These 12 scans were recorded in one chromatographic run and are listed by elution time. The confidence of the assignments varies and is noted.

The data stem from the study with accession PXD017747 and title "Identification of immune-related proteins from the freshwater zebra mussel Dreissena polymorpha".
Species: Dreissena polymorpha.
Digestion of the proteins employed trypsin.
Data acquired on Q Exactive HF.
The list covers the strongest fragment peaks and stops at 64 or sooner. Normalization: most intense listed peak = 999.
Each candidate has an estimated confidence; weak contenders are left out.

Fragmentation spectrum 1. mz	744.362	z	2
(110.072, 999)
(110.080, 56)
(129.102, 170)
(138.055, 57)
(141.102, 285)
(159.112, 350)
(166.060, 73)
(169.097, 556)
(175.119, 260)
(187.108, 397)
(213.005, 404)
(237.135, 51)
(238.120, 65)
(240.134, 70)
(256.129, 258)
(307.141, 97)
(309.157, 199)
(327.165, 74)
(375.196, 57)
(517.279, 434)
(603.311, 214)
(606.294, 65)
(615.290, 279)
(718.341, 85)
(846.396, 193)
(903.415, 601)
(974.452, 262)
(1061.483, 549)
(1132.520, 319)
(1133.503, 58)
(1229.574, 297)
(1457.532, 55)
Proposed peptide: SVAPASAGGADEVAER via the M+1 peak
Confidence: 99%
Protein match: HP domain-containing protein (DPMN_188841, A0A9D4IBQ5); Protein's organism: Dreissena polymorpha; Measured neutral mass: 1486.709 Da (M+1 peak)
Ion assignments:
- 175.12: y1
- 375.20: y3
- 603.31: y5
- 718.34: y6
- 846.40: y8
- 903.42: y9
- 974.45: y10
- 1061.48: y11
- 1132.52: y12
- 1229.57: y13
- 615.29: y13++
- 187.11: b2
- 606.29: y13-H2O++
- 169.10: b2-H2O
- 240.13: b3-H2O
- 159.11: a2
- 238.12: internal PAS-H2O
- 256.13: internal PAS
- 327.17: internal APAS

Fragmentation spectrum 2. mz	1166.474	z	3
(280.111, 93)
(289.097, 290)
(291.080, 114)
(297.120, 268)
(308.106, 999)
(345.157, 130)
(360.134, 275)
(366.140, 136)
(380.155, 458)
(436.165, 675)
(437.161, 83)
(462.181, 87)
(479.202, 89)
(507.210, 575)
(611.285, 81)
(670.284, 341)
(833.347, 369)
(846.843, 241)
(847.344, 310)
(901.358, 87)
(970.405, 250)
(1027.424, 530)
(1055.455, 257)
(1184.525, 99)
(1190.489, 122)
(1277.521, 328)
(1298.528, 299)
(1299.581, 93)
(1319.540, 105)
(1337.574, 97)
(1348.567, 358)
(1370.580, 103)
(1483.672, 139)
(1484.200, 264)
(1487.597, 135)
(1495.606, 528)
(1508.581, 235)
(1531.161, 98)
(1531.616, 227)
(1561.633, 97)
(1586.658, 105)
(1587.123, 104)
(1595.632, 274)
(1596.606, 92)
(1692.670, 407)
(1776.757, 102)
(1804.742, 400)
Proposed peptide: FC(+57.02)QAPSNVRPC(+57.02)EDENPSC(+57.02)ASYGHYYC(+57.02)EAK via the M+1 peak
Confidence: 95%
Measured neutral mass: 3496.400 Da (M+1 peak)
Ion assignments:
- 670.28: y5
- 833.35: y6
- 970.41: y7
- 1027.42: y8
- 1190.49: y9
- 1277.52: y10
- 1348.57: y11
- 1508.58: y12
- 1595.63: y13
- 1692.67: y14
- 846.84: y14++
- 308.11: b2
- 436.17: b3
- 507.21: b4
- 1561.63: b13
- 1804.74: b15
- 1495.61: b25++
- 1586.66: y27-NH3++
- 1299.58: b11-H2O
- 280.11: a2
- 289.10: internal C(+57.02)Q
- 360.13: internal C(+57.02)QA
- 847.34: y14++ M+1

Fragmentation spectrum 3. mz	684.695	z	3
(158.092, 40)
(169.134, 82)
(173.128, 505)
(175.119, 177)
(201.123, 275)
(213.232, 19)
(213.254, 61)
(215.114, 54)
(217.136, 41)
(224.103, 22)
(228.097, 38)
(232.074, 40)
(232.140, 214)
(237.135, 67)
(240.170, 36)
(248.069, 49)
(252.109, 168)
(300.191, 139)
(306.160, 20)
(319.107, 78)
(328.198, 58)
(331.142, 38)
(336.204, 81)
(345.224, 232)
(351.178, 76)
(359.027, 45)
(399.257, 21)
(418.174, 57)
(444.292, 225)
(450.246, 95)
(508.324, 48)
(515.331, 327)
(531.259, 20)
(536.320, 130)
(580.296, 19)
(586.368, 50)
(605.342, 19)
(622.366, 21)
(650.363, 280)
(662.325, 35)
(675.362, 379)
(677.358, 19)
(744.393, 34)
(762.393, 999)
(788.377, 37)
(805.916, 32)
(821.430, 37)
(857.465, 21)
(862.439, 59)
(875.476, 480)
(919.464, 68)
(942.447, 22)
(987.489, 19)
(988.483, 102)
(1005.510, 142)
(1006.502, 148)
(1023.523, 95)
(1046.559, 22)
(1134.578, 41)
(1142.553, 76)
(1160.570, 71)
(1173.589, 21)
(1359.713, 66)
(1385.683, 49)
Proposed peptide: SIVVHNPDGSK(+43.01)LSC(+57.02)AVIGR
Confidence: 90%
Protein match: Superoxide dismutase copper/zinc binding domain-containing protein (DPMN_117744, A0A9D4JL19); Protein's organism: Dreissena polymorpha; Measured neutral mass: 2051.063 Da
Ion assignments:
- 175.12: y1
- 232.14: y2
- 345.22: y3
- 444.29: y4
- 515.33: y5
- 675.36: y6
- 762.39: y7
- 875.48: y8
- 201.12: b2
- 300.19: b3
- 399.26: b4
- 536.32: b5
- 650.36: b6
- 862.44: b8
- 919.46: b9
- 1006.50: b10
- 158.09: y1-NH3
- 215.11: y2-NH3
- 328.20: y3-NH3
- 857.47: y8-H2O
- 1385.68: y13-NH3
- 988.48: b10-H2O
- 1160.57: b11-NH3
- 580.30: b11-H2O++
- 1359.71: b13-H2O
- 173.13: a2
- 508.32: a5
- 622.37: a6
- 232.07: internal C(+57.02)A
- 237.14: internal VH
- 248.07: internal SC(+57.02)
- 252.11: internal HN
- 319.11: internal SC(+57.02)A
- 331.14: internal C(+57.02)AV
- 336.20: internal VVH
- 351.18: internal VHN
- 418.17: internal SC(+57.02)AV
- 450.25: internal VVHN

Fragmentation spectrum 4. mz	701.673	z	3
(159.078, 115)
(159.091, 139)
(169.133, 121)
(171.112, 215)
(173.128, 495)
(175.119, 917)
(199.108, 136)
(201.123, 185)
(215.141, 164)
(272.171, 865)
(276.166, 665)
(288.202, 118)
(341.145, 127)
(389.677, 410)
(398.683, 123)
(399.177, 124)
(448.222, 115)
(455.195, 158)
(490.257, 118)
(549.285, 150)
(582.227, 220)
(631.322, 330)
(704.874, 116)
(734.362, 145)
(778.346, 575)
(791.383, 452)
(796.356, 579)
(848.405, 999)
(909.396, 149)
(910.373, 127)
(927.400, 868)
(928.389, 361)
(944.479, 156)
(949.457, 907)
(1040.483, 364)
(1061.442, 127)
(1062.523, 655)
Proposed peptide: HGDGNTLTMILTGGGQTC(+57.02)IR via the M+1 peak
Confidence: 99%
Protein match: Cytosolic fatty-acid binding proteins domain-containing protein (DPMN_011595, A0A9D4N6F4); Protein's organism: Dreissena polymorpha; Measured neutral mass: 2101.997 Da (M+1 peak)
Ion assignments:
- 175.12: y1
- 288.20: y2
- 549.29: y4
- 734.36: y6
- 791.38: y7
- 848.41: y8
- 949.46: y9
- 582.23: b6
- 796.36: b8
- 398.68: b8++
- 927.40: b9
- 1040.48: b10
- 778.35: b8-H2O
- 389.68: b8-H2O++
- 909.40: b9-H2O
- 910.37: b9-NH3
- 455.20: b9-H2O++
- 159.08: internal TG
- 215.14: internal TL

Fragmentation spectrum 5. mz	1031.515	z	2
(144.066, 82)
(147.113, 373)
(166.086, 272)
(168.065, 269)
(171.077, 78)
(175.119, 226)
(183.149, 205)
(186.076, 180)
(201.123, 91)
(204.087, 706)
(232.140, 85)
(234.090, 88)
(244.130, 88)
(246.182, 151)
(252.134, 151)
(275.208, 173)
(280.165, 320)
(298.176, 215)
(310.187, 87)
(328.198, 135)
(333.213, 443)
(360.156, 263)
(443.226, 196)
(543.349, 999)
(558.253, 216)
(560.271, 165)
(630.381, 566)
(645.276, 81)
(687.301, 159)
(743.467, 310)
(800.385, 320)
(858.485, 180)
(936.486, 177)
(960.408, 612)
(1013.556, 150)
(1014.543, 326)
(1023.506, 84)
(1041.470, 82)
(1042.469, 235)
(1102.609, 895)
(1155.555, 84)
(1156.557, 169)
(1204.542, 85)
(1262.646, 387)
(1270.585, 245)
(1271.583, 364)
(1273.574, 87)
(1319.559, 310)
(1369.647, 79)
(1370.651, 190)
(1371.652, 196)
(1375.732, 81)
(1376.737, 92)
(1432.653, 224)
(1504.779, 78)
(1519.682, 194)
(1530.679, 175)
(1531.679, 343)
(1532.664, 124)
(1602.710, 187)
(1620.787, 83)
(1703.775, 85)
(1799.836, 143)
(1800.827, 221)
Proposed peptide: KAQDDELC(+57.02)PFDISPISVK
Confidence: 75%
Measured neutral mass: 2061.015 Da
Ion assignments:
- 147.11: y1
- 246.18: y2
- 333.21: y3
- 543.35: y5
- 630.38: y6
- 743.47: y7
- 858.49: y8
- 1102.61: y10
- 1262.65: y11
- 1375.73: y12
- 1504.78: y13
- 328.20: b3
- 443.23: b4
- 558.25: b5
- 687.30: b6
- 800.39: b7
- 960.41: b8
- 1204.54: b10
- 1319.56: b11
- 1432.65: b12
- 1519.68: b13
- 310.19: b3-H2O
- 1799.84: b16-NH3
- 201.12: internal IS
- 280.17: internal ISP-H2O
- 298.18: internal ISP
- 360.16: internal PFD
- 560.27: internal PFDIS
- 1376.74: y12 M+1
- 1800.83: b16-NH3 M+1

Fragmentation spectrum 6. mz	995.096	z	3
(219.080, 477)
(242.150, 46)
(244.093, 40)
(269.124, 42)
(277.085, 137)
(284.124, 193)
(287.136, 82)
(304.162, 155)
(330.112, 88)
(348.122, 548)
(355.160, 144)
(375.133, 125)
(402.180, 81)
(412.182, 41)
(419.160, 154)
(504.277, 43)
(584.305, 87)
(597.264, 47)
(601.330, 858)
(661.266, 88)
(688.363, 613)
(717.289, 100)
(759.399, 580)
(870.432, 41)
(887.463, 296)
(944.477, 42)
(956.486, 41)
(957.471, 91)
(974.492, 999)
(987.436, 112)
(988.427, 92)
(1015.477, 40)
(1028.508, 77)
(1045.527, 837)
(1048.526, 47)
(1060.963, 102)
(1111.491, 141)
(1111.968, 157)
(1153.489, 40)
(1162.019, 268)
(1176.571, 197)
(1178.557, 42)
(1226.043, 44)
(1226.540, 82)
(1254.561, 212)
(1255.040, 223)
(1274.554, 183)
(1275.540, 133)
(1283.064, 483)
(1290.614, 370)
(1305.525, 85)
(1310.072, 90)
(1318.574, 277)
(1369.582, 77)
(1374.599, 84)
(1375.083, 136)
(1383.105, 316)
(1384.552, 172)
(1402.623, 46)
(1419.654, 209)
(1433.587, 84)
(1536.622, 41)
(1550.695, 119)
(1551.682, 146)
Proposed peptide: no reliable match
Measured neutral mass: 2982.266 Da

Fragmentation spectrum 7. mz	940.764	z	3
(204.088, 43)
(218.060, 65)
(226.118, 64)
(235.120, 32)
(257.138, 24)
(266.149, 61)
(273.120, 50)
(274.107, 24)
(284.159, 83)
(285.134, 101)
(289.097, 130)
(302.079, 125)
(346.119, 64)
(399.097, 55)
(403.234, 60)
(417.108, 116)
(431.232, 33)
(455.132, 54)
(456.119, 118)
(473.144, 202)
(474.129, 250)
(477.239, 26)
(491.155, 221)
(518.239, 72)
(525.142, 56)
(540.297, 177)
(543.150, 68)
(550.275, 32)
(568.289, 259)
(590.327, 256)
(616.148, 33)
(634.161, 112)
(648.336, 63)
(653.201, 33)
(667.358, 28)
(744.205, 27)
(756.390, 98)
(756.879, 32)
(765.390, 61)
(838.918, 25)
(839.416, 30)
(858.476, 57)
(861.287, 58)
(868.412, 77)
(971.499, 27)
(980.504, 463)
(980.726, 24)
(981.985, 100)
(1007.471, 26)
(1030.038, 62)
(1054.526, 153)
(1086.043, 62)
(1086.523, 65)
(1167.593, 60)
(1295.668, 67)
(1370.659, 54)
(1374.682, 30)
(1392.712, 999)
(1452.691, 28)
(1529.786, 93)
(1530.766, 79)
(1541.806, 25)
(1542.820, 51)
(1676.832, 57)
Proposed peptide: C(+39.99)GTDGC(+57.02)QVPSVFHPQLSVYDISSQR
Confidence: 70%
Measured neutral mass: 2819.270 Da
Ion assignments:
- 477.24: y4
- 590.33: y5
- 868.41: y7
- 1054.53: y9
- 1167.59: y10
- 1295.67: y11
- 648.34: y11++
- 1392.71: y12
- 1529.79: y13
- 765.39: y13++
- 1676.83: y14
- 838.92: y14++
- 980.50: y17++
- 1030.04: y18++
- 302.08: b3
- 417.11: b4
- 474.13: b5
- 634.16: b6
- 861.29: b8
- 1374.68: y12-H2O
- 756.39: y13-H2O++
- 756.88: y13-NH3++
- 971.50: y17-H2O++
- 399.10: b4-H2O
- 456.12: b5-H2O
- 616.15: b6-H2O
- 744.21: b7-H2O
- 218.06: internal GC(+57.02)
- 226.12: internal PQ
- 235.12: internal HP
- 257.14: internal FH-CO
- 266.15: internal VPS-H2O
- 284.16: internal VPS
- 285.13: internal FH
- 289.10: internal C(+57.02)Q
- 346.12: internal GC(+57.02)Q
- 431.23: internal PSVF
- 568.29: internal PSVFH
- 839.42: y14++ M+1

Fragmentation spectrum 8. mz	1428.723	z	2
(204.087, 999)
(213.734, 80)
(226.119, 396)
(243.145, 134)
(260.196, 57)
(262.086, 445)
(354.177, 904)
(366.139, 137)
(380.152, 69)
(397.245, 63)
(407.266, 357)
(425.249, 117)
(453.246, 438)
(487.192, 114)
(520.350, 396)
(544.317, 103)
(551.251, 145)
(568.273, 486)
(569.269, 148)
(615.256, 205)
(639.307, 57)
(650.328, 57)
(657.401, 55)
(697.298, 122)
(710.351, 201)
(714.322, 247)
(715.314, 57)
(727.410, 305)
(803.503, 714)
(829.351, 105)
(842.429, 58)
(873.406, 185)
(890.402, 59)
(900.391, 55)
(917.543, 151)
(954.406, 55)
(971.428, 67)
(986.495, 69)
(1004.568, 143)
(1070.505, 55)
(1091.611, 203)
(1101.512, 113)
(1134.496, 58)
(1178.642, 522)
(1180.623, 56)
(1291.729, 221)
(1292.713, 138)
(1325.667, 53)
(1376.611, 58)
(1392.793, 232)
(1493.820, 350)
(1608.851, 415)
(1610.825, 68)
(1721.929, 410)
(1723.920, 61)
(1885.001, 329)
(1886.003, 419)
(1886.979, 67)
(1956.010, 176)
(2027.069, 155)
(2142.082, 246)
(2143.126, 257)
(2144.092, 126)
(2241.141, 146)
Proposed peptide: NM(+15.99)PQQVDAAYLDTTISSSNPSVIFIK via the M+1 peak
Confidence: 90%
Protein match: Peptidase metallopeptidase domain-containing protein (DPMN_064345, A0A9D4CDF6); Protein's organism: Dreissena polymorpha; Measured neutral mass: 2855.431 Da (M+1 peak)
Ion assignments:
- 260.20: y2
- 407.27: y3
- 520.35: y4
- 803.50: y7
- 917.54: y8
- 1004.57: y9
- 1091.61: y10
- 1178.64: y11
- 1291.73: y12
- 1392.79: y13
- 1493.82: y14
- 1608.85: y15
- 1721.93: y16
- 1885.00: y17
- 1956.01: y18
- 2027.07: y19
- 2142.08: y20
- 2241.14: y21
- 262.09: b2
- 487.19: b4
- 615.26: b5
- 714.32: b6
- 829.35: b7
- 900.39: b8
- 971.43: b9
- 1134.50: b10
- 650.33: b6-CH4SO
- 697.30: b6-NH3
- 954.41: b9-NH3
- 226.12: internal PQ
- 354.18: internal PQQ
- 397.25: internal PSVI
- 453.25: internal PQQV
- 544.32: internal PSVIF
- 568.27: internal PQQVD
- 639.31: internal PQQVDA
- 657.40: internal PSVIFI
- 1886.00: y17 M+1

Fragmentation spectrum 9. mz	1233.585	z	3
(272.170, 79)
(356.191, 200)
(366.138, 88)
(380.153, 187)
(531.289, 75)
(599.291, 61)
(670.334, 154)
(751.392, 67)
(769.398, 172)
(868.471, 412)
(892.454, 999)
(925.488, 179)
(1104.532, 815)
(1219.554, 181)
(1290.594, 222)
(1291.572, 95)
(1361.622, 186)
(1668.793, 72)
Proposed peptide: HFNSIAVVGPMADNLGELYGSYAADPDPTYGTTPR via the M+2 peak
Confidence: 85%
Protein match: Fibronectin type III-like domain-containing protein (DPMN_050007, A0A9D4HLU8); Protein's organism: Dreissena polymorpha; Measured neutral mass: 3697.733 Da (M+2 peak)
Ion assignments:
- 272.17: y2
- 531.29: y5
- 892.45: y8
- 1104.53: y10
- 1219.55: y11
- 1290.59: y12
- 1361.62: y13
- 599.29: b5
- 670.33: b6
- 769.40: b7
- 868.47: b8
- 925.49: b9
- 356.19: y3-NH3
- 751.39: b7-H2O

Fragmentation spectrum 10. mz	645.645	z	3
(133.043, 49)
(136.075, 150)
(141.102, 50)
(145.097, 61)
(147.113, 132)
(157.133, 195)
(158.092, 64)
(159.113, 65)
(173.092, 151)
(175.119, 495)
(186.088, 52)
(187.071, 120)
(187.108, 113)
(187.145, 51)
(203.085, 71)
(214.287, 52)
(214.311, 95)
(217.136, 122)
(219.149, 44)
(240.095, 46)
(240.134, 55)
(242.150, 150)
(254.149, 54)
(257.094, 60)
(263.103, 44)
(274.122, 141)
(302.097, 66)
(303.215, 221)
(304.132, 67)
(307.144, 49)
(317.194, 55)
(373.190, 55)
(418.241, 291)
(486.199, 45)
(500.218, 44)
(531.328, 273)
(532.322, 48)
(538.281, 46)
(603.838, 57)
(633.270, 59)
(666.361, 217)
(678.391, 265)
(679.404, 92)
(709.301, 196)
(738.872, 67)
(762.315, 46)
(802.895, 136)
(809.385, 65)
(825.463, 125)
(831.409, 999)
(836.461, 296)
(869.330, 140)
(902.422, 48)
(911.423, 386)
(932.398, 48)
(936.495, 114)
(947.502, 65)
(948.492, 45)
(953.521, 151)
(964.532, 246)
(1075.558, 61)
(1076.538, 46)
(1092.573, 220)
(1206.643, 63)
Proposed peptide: LC(+57.02)GGALLC(+57.02)DQFFITAAR + a sodium ion in place of a proton (+21.982 Da) (site open)
Confidence: 90%
Measured neutral mass: 1933.913 Da
Ion assignments:
- 175.12: y1
- 317.19: y3
- 418.24: y4
- 531.33: y5
- 678.39: y6
- 825.46: y7
- 953.52: y8
- 738.87: y12++
- 802.90: y14++
- 831.41: y15++
- 911.42: y16++
- 274.12: b2
- 158.09: y1-NH3
- 936.50: y8-NH3
- 902.42: y16-H2O++
- 145.10: internal TA-CO
- 173.09: internal TA
- 186.09: internal GGA
- 242.15: internal GAL
- 133.04: imm. C(cam)

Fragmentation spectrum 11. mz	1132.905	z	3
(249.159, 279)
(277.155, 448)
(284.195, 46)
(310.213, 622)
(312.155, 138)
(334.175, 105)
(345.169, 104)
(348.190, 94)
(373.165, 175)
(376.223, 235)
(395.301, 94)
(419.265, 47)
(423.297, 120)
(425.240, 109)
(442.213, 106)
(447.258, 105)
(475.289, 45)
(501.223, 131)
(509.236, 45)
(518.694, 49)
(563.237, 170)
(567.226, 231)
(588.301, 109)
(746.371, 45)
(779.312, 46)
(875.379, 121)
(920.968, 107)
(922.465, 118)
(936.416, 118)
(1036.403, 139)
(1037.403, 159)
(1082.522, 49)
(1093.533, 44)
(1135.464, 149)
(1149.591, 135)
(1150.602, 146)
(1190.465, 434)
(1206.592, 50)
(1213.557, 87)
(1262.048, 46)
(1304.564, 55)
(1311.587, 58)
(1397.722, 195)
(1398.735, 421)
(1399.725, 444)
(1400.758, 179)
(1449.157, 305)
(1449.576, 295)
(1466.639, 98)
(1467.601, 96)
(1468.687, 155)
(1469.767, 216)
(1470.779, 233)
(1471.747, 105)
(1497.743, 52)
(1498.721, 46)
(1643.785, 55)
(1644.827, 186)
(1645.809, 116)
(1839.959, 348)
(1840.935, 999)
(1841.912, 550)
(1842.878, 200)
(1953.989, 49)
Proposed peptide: YLVVAPDVLYVGAM(+15.99)N(+0.98)YLYQLNKNDLTC(+57.02)TK via the M+1 peak
Confidence: 45%
Competing matches: YLVVAPDVLYVGAM(+15.99)NYLYQ(+0.98)LNKNDLTC(+57.02)TK via the M+1 peak - 20%
Measured neutral mass: 3395.693 Da (M+1 peak)
Ion assignments, assuming the first:
- 509.24: y4
- 1093.53: y9
- 1206.59: y10
- 1497.74: y12
- 1082.52: y18++
- 1213.56: y20++
- 277.16: b2
- 376.22: b3
- 475.29: b4
- 249.16: a2

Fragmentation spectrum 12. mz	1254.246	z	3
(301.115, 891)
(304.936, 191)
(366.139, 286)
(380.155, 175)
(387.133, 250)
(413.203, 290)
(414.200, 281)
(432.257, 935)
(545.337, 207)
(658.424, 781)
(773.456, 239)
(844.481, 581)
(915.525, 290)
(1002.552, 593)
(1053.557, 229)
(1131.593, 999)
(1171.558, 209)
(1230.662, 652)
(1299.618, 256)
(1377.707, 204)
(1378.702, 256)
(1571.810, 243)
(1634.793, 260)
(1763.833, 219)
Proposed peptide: NADLPLSDYSADSDFATNVQ(+0.98)EQM(+15.99)VESAADLLSGIR via the M+1 peak
Confidence: 45%
Competing matches: NADLPLSDYSADSDFATN(+0.98)VQEQM(+15.99)VESAADLLSGIR via the M+1 peak - 35%; NADLPLSDYSADSDFATNVQEQM(+15.99)VESAADLLSGIR via the M+2 peak - 5%
Either deamidation, or the instrument picked a heavier isotope.
Protein match: VWFA domain-containing protein (DPMN_105193, A0A9D4K1N8); Protein's organism: Dreissena polymorpha; Measured neutral mass: 3759.716 Da (M+1 peak)
Ion assignments, assuming the first:
- 432.26: y4
- 545.34: y5
- 658.42: y6
- 773.46: y7
- 844.48: y8
- 915.53: y9
- 1002.55: y10
- 1131.59: y11
- 1230.66: y12
- 1377.71: y13
- 1634.79: y15
- 1763.83: y16
- 301.12: b3
- 414.20: b4
- 413.20: internal PLSD
- 1378.70: y13 M+1